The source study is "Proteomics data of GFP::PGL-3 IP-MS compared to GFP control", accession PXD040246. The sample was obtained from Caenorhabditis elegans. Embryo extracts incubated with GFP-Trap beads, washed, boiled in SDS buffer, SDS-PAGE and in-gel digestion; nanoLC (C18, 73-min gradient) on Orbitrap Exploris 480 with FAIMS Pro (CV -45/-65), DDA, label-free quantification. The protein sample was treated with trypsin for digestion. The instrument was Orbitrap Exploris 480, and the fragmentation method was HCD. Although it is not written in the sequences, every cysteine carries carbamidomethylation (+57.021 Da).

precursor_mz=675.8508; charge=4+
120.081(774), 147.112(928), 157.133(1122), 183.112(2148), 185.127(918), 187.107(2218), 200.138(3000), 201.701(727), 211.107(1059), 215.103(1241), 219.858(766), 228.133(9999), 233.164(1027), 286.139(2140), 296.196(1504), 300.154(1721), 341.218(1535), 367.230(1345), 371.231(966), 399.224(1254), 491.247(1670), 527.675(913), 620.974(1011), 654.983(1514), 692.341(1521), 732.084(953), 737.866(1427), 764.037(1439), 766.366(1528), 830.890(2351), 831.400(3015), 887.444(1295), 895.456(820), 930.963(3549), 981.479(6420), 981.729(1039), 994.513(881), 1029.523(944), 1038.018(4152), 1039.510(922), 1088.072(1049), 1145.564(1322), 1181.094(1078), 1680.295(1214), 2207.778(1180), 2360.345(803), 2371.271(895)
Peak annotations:
228.133	b2
981.479	y18^2
1038.018	y19^2
930.963	y17^2
200.138	a2
830.890	y15^2
187.107	internal-DV-CO
286.139	internal-ADV
300.154	internal-LAD
491.247	y8^2
341.218	b3
766.366	y6
692.341	y19^3
737.866	y13^2
887.444	y16^2
399.224	internal-LADV
215.103	internal-DV
157.133	internal-LA-CO
211.107	b2-NH3
620.974	y17^3
1029.523	y19-NH3^2
147.112	y1
185.127	internal-LA
895.456	b18-NH3^2
Best hit: LNLADVLTSLGEHGIADSKYEQAQK
Estimated confidence: highly likely, 90%
Alternatives: none close
Theoretical neutral mass: 2699.3766 Da
Precursor error: -0.9 ppm
Intensity explained: 66%
Bonds covered: 11 of 24
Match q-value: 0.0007
Source protein: Tetratricopeptide SHNi-TPR domain-containing protein (nasp-2, O17687)
Taxon: Caenorhabditis elegans
Order not fixed by the main ion series: L1-N2, A4-V6, G11-E12, H13-D17, S18-K19, Y20-Q24